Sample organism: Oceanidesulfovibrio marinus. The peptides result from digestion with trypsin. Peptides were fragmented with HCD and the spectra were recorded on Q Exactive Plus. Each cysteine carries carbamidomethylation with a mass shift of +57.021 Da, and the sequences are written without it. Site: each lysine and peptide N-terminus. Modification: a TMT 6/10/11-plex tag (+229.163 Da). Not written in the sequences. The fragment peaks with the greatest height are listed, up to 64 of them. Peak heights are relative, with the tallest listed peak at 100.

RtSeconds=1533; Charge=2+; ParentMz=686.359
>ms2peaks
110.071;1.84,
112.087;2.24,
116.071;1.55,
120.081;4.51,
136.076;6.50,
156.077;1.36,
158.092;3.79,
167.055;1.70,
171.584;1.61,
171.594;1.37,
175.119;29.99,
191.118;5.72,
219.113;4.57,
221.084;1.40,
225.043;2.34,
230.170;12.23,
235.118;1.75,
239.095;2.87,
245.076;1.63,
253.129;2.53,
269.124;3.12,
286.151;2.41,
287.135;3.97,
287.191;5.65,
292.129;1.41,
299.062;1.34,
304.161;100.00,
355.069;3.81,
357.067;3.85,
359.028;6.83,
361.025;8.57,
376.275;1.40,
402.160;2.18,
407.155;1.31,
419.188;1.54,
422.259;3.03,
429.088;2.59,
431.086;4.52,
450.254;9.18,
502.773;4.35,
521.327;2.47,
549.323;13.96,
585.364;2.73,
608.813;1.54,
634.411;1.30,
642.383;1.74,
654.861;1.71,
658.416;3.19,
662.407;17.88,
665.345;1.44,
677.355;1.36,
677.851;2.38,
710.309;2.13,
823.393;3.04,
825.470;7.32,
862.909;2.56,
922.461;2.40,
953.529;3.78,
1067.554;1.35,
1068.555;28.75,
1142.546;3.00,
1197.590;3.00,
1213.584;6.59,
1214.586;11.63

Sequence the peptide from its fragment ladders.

The precursor appears at m/z 686.359 with charge 2+; its neutral mass is 1370.703 Da.

The y series goes from the C-terminus, and its starting value is water plus a proton (19.018):
y1 175.119: +156.101 = R
y2 304.161: +129.042 = E
y3 419.188: +115.027 = D
y5 710.309: +291.121 = a gap that could be Q + Y
y6 823.393: +113.084 = L/I
y7 922.461: +99.068 = V
MH+ exceeds the last y ion by 449.25, corresponding to a gap that could be G + Y, after taking off the terminal +229.16

Starting from a proton (1.007), the b series reads from the N-terminus:
b1 287.191: +286.184 = G with the terminal +229.16
b2 450.254: +163.063 = Y
b3 549.323: +99.069 = V
b4 662.407: +113.084 = L/I
b5 825.470: +163.063 = Y
b6 953.529: +128.059 = Q
b7 1068.555: +115.026 = D
b8 1197.590: +129.035 = E
From the end of the b ladder to the whole peptide (MH+, less water): 156.11 = R

Matched peptide: GYVLYQDER. Calculated mass: 1370.703 Da. The steps do not tell L from I, so the letters chosen there are not shown by the ladders.

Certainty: confident
What each peak is:
m/z 112.087: imm R-NH3
m/z 136.076: imm Y
m/z 158.092: y1-NH3
m/z 175.119: y1
m/z 230.170: intact tag
m/z 245.076: int. DE
m/z 286.151: y2-H2O
m/z 287.135: y2-NH3
m/z 287.191: b1
m/z 292.129: int. YQ
m/z 304.161: y2
m/z 402.160: y3-NH3
m/z 407.155: int. YQD
m/z 419.188: y3
m/z 422.259: a2
m/z 450.254: b2
m/z 521.327: a3
m/z 549.323: b3
m/z 634.411: a4
m/z 662.407: b4
m/z 677.355: prec-H2O++
m/z 677.851: prec-NH3++
m/z 710.309: y5
m/z 823.393: y6
m/z 825.470: b5
m/z 922.461: y7
m/z 953.529: b6
m/z 1068.555: b7
m/z 1197.590: b8